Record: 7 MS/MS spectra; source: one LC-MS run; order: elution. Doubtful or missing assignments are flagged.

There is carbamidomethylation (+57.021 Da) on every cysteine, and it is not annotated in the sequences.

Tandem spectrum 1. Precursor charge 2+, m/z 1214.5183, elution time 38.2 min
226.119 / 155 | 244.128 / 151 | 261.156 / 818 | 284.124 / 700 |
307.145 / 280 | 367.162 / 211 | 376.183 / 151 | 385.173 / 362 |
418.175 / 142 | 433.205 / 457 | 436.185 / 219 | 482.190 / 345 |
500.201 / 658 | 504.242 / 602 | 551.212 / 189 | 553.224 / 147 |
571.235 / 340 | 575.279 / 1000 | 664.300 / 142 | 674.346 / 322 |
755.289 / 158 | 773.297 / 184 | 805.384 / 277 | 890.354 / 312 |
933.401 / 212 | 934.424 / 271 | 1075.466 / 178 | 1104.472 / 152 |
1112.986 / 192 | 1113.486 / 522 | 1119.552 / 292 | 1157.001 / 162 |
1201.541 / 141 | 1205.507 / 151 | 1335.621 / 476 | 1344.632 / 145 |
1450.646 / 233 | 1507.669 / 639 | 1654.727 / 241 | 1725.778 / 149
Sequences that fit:
1. DSPGETDAFGN[+0.9840]SEGKEMVAAGDNK with an M+1 precursor	90%
Calculated mass: 2426.0180 Da
Cleavages seen: 15 of 23
Precursor neutral mass: 2427.022 Da (M+1 peak)
Peak identities: 261.156 y2; 376.183 y3; 433.205 y4; 504.242 y5; 575.279 y6; 674.346 y7; 805.384 y8; 934.424 y9; 1119.552 y11; 1335.621 y13; 1450.646 y14; 1507.669 y15; 1654.727 y16; 1725.778 y17; 1112.986 y22^2; 773.297 b8; 244.128 y2-NH3; 1104.472 y22-NH3^2; 755.289 b8-H2O; 1205.507 parent-NH3^2; 284.124 int(PGE); 385.173 int(PGET); 500.201 int(PGETD); 571.235 int(PGETDA); 1113.486 y22^2+i

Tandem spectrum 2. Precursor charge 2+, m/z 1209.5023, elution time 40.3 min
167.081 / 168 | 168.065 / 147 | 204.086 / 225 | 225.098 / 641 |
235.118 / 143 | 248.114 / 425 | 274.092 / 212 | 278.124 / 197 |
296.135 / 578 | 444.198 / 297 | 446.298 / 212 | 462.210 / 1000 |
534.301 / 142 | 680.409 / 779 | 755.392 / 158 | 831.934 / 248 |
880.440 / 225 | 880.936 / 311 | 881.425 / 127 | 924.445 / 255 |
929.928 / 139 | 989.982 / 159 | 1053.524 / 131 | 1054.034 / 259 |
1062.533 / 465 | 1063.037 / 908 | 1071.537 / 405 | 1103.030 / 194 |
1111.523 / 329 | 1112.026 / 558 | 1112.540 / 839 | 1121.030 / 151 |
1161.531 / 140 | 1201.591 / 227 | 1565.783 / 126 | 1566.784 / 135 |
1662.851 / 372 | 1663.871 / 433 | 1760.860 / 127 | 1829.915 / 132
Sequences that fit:
1. HSAPS[+79.9663]PPVS[+79.9663]VGS[+79.9663]EEHPHSVLK	85%
Calculated mass: 2416.9855 Da
Cleavages seen: 4 of 20
Precursor neutral mass: 2416.990 Da
Peak identities: 446.298 y4; 680.409 y6; 225.098 b2; 296.135 b3; 1201.591 y11-H3PO4; 278.124 b3-H2O; 462.210 b5-H3PO4; 534.301 int(PHSVL)

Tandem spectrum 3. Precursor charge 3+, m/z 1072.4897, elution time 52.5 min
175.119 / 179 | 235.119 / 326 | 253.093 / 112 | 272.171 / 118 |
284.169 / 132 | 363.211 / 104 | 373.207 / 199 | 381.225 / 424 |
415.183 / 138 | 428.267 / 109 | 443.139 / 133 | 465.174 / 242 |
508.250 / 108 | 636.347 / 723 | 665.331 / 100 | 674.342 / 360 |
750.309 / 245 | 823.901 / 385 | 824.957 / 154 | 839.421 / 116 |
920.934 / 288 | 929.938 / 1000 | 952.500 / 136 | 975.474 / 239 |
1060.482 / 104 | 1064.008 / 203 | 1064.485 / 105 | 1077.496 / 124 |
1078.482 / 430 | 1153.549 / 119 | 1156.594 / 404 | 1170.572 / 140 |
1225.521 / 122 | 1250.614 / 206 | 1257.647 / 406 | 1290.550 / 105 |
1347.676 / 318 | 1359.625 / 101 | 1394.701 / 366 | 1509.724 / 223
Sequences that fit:
1. TPSELHN[+0.9840]DNFSLSTIAEGSHPNDDPSAPHK	20%
2. TPSELHNDN[+0.9840]FSLSTIAEGSHPNDDPSAPHK	20%
3. TPSELHNDNFSLSTIAEGSHPN[+0.9840]DDPSAPHK	10%
Precursor neutral mass: 3214.447 Da
Peak identities under the best match: 284.169 y2; 381.225 y3; 636.347 y6; 1077.496 y10; 415.183 b4; 665.331 b6; 1290.550 b24^2; 363.211 y3-H2O; 1060.482 y10-NH3; 1225.521 b11-H2O; 373.207 int(STIA)

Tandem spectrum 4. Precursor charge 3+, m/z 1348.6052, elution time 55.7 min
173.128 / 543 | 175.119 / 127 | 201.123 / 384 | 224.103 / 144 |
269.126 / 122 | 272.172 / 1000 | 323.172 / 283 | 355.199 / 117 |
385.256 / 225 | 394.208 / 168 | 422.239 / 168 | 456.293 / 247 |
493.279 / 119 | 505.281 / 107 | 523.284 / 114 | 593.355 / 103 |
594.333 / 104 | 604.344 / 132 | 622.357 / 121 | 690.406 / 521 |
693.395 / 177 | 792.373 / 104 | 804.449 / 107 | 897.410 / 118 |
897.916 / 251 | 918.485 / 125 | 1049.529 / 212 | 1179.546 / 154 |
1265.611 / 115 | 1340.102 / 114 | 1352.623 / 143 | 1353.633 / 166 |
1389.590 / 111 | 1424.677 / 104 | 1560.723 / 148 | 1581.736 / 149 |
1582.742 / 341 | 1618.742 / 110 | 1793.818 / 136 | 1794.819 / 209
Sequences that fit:
1. TVVGPSVAPGNTAPS[+79.9663]PSSPTS[+79.9663]PTPDGTASSEMNNPHAIPR with an M+1 precursor	15%
2. TVVGPSVAPGNTAPSPSS[+79.9663]PTS[+79.9663]PTPDGTASSEMNNPHAIPR with an M+1 precursor	10%
3. TVVGPSVAPGNTAPS[+79.9663]PSS[+79.9663]PTSPTPDGTASSEMNNPHAIPR with an M+1 precursor	10%
4. TVVGPS[+79.9663]VAPGNTAPSPSSPTS[+79.9663]PTPDGTASSEMNNPHAIPR with an M+1 precursor	10%
Precursor neutral mass: 4042.794 Da (M+1 peak)
Peak identities under the best match: 175.119 y1; 272.172 y2; 385.256 y3; 456.293 y4; 593.355 y5; 690.406 y6; 804.449 y7; 918.485 y8; 1049.529 y9; 1265.611 y11; 1352.623 y12; 1581.736 y15; 1793.818 y17; 897.410 y17^2; 201.123 b2; 394.208 y7-NH3^2; 1794.819 y36-H3PO4^2; 523.284 b6-H2O; 622.357 b7-H2O; 693.395 b8-H2O; 1582.742 b17-NH3; 173.128 a2; 269.126 int(PGN); 355.199 int(PSVA); 897.916 y17^2+i; 1353.633 y12+i

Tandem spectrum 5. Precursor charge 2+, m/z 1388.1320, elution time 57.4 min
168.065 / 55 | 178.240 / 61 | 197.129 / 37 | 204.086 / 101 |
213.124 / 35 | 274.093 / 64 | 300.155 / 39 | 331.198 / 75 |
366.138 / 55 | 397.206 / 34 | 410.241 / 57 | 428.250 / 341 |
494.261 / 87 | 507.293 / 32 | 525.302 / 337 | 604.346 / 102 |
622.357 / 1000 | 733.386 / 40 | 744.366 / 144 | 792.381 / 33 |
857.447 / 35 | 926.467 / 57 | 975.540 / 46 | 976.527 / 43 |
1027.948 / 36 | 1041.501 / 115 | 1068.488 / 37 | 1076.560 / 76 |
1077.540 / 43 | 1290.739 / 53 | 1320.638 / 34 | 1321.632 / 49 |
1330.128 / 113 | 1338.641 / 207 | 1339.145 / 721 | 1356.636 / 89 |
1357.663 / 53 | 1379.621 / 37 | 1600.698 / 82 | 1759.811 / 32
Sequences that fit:
1. FPVREDLS[+79.9663]DVTDEDTGPAQPPPPSK with an M+1 precursor	85%
Calculated mass: 2773.2484 Da
Cleavages seen: 8 of 24
Precursor neutral mass: 2774.249 Da (M+1 peak)
Peak identities: 331.198 y3; 428.250 y4; 525.302 y5; 622.357 y6; 1076.560 y11; 1320.638 y13; 744.366 b6; 857.447 b7; 410.241 y4-H2O; 507.293 y5-H2O; 604.346 y6-H2O; 733.386 y7-NH3; 926.467 b8-H3PO4; 1041.501 b9-H3PO4; 1356.636 b12-H3PO4; 1600.698 b14-H3PO4; 1338.641 parent-H3PO4^2; 197.129 int(PV); 1321.632 y13+i; 1339.145 parent-H3PO4^2+i

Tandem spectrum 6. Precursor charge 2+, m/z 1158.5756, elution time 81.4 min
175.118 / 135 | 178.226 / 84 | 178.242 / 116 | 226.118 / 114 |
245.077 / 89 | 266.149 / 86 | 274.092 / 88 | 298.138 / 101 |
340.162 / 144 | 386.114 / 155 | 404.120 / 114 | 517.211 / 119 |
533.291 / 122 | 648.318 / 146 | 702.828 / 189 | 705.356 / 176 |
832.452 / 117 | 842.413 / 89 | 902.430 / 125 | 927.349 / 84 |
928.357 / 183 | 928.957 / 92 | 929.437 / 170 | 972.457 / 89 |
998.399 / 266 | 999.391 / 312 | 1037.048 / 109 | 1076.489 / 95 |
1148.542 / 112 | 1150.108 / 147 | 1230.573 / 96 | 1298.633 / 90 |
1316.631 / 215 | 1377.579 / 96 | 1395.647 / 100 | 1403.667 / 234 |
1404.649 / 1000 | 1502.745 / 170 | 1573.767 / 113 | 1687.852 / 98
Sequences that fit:
1. ENCLILAVSPANSDLAN[+0.9840]SDALK	99%
Calculated mass: 2315.1315 Da
Cleavages seen: 11 of 21
Precursor neutral mass: 2315.137 Da
Peak identities: 533.291 y5; 648.318 y6; 832.452 y8; 1148.542 y11; 1316.631 y13; 1403.667 y14; 1502.745 y15; 1573.767 y16; 1037.048 y20^2; 404.120 b3; 517.211 b4; 1298.633 y13-H2O; 386.114 b3-H2O

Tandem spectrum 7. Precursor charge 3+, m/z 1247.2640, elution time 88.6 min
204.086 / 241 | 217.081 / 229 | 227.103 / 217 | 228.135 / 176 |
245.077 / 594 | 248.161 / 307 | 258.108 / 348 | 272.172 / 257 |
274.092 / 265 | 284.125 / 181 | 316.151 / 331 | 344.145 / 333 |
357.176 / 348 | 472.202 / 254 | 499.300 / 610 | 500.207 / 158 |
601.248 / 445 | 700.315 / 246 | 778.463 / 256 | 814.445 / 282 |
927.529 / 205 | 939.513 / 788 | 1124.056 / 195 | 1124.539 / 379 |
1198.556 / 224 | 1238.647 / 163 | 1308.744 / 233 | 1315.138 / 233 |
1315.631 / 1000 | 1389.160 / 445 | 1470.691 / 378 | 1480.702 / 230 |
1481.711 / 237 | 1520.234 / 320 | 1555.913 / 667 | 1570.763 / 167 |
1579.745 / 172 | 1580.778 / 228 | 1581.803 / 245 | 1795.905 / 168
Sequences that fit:
1. DEVQEVVYFPAVDHDAESKVECTYISIDQVPR with an M+2 precursor	50%
2. DEVQEVVYFPAVDHDAESKVECTYISIDQ[+0.9840]VPR with an M+1 precursor	40%
Precursor neutral mass: 3738.770 Da (M+2 peak)
Peak identities under the best match: 272.172 y2; 499.300 y4; 814.445 y7; 927.529 y8; 1480.702 y12; 1124.056 y19^2; 1315.138 y23^2; 245.077 b2; 344.145 b3; 472.202 b4; 601.248 b5; 700.315 b6; 217.081 a2; 316.151 a3; 357.176 int(EVQ); 1315.631 y23^2+i; 1481.711 y12+i

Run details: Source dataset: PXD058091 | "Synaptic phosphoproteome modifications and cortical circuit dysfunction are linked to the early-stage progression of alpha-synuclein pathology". The biological source of the sample is Mus musculus. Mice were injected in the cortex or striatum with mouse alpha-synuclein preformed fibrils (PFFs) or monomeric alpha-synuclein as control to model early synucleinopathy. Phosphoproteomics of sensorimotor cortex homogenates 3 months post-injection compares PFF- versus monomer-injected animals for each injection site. Conditions of this sample: strain: C57; material: sensorimotor cortex homogenate; treatment: alpha-synuclein preformed fibrils; time: 3 months post-injection; extract: phosphopeptide enrichment (PolyMAC). Enzymatic digestion was performed using trypsin. Spectra were recorded on Orbitrap Fusion Lumos using HCD fragmentation.